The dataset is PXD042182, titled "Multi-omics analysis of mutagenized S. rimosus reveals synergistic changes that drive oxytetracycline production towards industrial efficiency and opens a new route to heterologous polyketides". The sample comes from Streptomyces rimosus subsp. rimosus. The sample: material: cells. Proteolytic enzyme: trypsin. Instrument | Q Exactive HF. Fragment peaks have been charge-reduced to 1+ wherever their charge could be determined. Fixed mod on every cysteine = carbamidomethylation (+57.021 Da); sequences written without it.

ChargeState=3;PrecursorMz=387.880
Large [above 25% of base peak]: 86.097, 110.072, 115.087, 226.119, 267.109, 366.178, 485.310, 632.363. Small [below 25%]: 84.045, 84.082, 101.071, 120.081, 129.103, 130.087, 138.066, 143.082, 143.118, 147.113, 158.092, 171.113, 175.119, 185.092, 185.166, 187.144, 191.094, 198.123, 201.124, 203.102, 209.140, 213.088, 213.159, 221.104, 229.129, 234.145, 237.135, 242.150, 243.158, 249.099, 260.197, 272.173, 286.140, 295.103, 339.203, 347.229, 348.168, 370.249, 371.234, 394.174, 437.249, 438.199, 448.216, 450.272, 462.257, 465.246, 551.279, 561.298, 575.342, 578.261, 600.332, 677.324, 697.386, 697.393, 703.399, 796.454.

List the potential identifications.
* VEHVPDPQIK: near certain, 99%

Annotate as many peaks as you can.
366.178 [b3]; 485.310 [y4]; 267.109 [int(EH)]; 226.119 [int(PQ)]; 110.072 [immonium H]; 86.097 [immonium L/I]; 465.246 [b4]; 249.099 [int(EH-18)]; 697.386 [y6]; 243.158 [y4^2+]; 260.197 [y2]; 348.168 [b3-18]; 339.203 [int(PQI)]; 213.088 [int(PD)]; 147.113 [y1]; 129.103 [y1-18]; 84.082 [immonium K-17]; 130.087 [y1-17]; 237.135 [int(HV)]; 209.140 [int(HV-28)]; 437.249 [a4]; 185.092 [int(PD-28)]; 201.124 [a2]; 438.199 [int(PDPQ)]; 796.454 [y7]; 84.045 [immonium E-18]; 198.123 [int(PQ-28)]; 551.279 [int(PDPQI)]; 600.332 [y5]; 101.071 [immonium Q]; 242.150 [int(QI)]; 677.324 [b6]

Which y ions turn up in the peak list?
y1, y2, y4, y5, y6 and y7.

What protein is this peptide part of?
Formaldehyde dismutase (fdm1, A0ABY3YVS7), residues 14 to 23.